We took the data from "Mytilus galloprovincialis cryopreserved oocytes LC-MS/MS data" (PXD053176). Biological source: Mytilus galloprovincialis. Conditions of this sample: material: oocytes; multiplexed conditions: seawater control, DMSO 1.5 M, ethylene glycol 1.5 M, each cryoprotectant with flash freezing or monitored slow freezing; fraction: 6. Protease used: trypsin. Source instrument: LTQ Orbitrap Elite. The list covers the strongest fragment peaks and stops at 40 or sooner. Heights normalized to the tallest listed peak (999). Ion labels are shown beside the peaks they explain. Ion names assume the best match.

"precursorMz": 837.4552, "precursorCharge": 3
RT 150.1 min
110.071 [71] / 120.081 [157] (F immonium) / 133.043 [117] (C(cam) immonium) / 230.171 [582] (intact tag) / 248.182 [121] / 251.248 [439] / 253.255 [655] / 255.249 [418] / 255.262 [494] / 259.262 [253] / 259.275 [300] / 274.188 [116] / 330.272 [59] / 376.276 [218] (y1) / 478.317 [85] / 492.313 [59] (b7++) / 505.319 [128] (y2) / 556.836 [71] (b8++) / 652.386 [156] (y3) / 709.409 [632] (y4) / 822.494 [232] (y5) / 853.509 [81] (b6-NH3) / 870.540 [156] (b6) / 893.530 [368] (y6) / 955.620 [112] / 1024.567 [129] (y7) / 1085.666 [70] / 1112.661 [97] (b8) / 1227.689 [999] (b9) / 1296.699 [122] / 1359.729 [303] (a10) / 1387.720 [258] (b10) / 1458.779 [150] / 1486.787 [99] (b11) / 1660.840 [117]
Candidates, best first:
  [TMT6plex]-RLVQSGIEDC[Carbamidomethyl]VMALGFEK[TMT6plex] (very strong, 99%)
Chemical formula: C104[13C]8H186N26[15N]2O32S2
Monoisotopic mass: 2509.3438 Da
Explained intensity: 57%
Bond coverage: 12 of 17
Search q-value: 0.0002
Protein match: Sterol carrier protein 2 (MGAL_10B053469, A0A8B6DX01)
Location: 97-114
Organism: Mytilus galloprovincialis
Measured neutral mass: 2509.344 Da